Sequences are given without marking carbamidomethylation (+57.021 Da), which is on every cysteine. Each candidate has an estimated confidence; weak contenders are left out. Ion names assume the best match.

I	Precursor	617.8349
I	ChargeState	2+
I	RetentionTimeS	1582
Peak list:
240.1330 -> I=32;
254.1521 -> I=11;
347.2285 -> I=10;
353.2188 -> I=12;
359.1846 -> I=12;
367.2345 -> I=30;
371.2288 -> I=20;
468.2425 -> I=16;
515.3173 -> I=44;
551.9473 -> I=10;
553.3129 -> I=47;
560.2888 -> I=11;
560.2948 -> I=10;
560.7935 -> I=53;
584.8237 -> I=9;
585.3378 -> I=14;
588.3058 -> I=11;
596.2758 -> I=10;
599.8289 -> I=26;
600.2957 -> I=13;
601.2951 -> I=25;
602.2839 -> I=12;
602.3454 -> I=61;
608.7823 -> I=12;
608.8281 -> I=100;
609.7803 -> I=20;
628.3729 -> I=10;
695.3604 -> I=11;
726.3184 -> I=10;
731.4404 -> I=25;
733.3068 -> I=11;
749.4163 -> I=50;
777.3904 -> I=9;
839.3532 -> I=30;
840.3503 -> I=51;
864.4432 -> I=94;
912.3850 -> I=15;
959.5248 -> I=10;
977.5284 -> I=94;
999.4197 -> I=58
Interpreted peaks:
240.1330: b2-18
347.2285: y3
353.2188: b3-18
371.2288: b3
468.2425: b4-18
515.3173: y5
553.3129: y10^2+
602.3454: y6
608.8281: p-18^2+
749.4163: y7
864.4432: y8
959.5248: y9-18
977.5284: y9
Call: EKLDFSPASIK
Assignment confidence: secure
Next best: nothing close
Modifications: none | Elemental formula: C56H91N13O18 | Theoretical neutral mass: 1233.6605 Da | Precursor mass error: -4.3 ppm | Bond coverage: 7 of 10 | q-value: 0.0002 | Order not shown by the fragments: P7-A8, S9-K11

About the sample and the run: The sample was obtained from Flavobacterium sp. F52. Whole-cell proteomics of Flavobacterium strains grown on xyloglucan versus glucose as sole carbon source to identify the machinery for xyloglucan utilisation. Triplicate cultures were compared by label-free quantification, revealing an induced polysaccharide utilisation locus (XyGUL). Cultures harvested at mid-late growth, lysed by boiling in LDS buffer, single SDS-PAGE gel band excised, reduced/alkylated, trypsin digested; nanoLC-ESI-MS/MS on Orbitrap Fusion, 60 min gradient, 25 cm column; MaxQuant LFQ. Conditions of this sample: material: whole cells; medium: minimal A medium with glucose. Proteolysis: trypsin. Instrument of acquisition: Orbitrap Fusion.